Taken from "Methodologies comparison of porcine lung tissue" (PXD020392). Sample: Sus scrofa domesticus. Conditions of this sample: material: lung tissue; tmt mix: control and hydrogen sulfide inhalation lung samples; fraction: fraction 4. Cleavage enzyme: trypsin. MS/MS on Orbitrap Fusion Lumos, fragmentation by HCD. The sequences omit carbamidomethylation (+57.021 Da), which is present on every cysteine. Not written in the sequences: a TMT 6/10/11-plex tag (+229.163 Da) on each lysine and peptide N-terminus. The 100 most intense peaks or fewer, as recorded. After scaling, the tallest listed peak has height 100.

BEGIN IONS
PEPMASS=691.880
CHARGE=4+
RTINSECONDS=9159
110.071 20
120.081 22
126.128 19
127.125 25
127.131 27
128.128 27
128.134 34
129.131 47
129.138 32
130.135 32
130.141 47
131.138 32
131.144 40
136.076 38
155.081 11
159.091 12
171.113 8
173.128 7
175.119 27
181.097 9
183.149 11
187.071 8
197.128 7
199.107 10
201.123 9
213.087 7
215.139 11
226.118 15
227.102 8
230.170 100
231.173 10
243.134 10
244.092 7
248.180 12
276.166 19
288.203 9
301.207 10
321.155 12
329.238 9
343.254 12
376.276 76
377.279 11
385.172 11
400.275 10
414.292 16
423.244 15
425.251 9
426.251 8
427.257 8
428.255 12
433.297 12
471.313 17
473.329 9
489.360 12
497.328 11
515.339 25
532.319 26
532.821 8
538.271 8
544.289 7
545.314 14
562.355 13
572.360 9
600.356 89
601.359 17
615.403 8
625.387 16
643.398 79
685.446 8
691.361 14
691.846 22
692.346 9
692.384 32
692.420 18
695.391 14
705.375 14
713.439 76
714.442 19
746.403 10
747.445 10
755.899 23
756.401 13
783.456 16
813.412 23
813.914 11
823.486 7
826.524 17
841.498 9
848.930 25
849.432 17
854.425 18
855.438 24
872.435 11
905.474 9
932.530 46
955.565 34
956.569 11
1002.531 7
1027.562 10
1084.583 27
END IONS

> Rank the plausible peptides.
VAAEILEIADTSSGDKTSLETR
Reliability: confident
Other possibilities: none

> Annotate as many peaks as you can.
tag reporter 126.128
tag reporter 127.125
tag reporter 127.131
tag reporter 128.128
tag reporter 128.134
tag reporter 129.131
tag reporter 129.138
tag reporter 130.135
tag reporter 130.141
tag reporter 131.138
tag reporter 131.144
y1 175.119
intact tag 230.170
intact tag isotope 231.173
y2 276.166
b1 329.238
b2 400.275
AEIL internal 427.257
b3 471.313
y7^2+ 532.319
y7^2+ isotope 532.821
a4 572.360
b4 600.356
b4 isotope 601.359
a5 685.446
y11^2+ 705.375
b5 713.439
b5 isotope 714.442
y12^2+ 755.899
y12^2+ isotope 756.401
y13^2+ 813.412
y13^2+ isotope 813.914
b6 826.524
y14^2+ 848.930
y14^2+ isotope 849.432
y15^2+ 905.474
b7 955.565
b7 isotope 956.569

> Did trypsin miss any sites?
The count is 1, after K16.

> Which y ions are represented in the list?
y1, y2, y7, y11, y12, y13, y14 and y15.

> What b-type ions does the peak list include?
b1, b2, b3, b4, b5, b6 and b7.